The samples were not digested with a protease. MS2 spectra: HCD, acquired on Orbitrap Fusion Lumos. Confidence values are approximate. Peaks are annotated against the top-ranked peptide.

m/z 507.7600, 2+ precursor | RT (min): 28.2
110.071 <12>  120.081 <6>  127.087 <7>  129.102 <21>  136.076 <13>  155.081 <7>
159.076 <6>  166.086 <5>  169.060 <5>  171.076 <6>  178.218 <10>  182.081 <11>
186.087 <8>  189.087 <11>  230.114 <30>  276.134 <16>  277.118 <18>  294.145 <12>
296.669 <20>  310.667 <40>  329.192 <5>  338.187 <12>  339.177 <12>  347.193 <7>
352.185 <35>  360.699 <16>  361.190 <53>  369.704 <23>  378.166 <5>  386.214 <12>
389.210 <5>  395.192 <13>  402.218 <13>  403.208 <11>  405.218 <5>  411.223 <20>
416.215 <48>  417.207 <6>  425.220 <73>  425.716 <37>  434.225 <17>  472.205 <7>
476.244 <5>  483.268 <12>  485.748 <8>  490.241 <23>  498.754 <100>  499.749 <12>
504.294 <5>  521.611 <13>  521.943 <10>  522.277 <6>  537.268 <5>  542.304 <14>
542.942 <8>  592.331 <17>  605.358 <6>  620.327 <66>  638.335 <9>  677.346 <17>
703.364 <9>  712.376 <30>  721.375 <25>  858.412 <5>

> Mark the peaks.
166.09	y1 +F
294.15	y2 +Q
395.19	y3 +T
858.41	y8
329.19	b3 +RTA
386.21	b4 +G
483.27	b5 +P
620.33	b6 +H
310.67	b6++
721.38	b7 +T
361.19	b7++
425.22	b8++ +Q
276.13	y2-H2O
277.12	y2-NH3
378.17	y3-NH3
703.36	b7-H2O
352.19	b7-H2O++
416.22	b8-H2O++
592.33	a6
498.75	precursor-H2O++
127.09	internal-GP-CO
155.08	internal-GP
230.11	internal-TQ
110.07	imm(H)
120.08	imm(F)

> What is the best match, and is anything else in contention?
RTAGPHTQF - high

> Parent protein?
Mediator of RNA polymerase II transcription subunit 24 (MED24, O75448), residues 915 to 923.

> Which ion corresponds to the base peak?
At m/z 498.754 the ion is precursor-H2O++, which denotes the whole peptide after loss of water.

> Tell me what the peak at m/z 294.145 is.
Ion y2 is the peak at m/z 294.145: the last 2 residues (QF), charge 1+.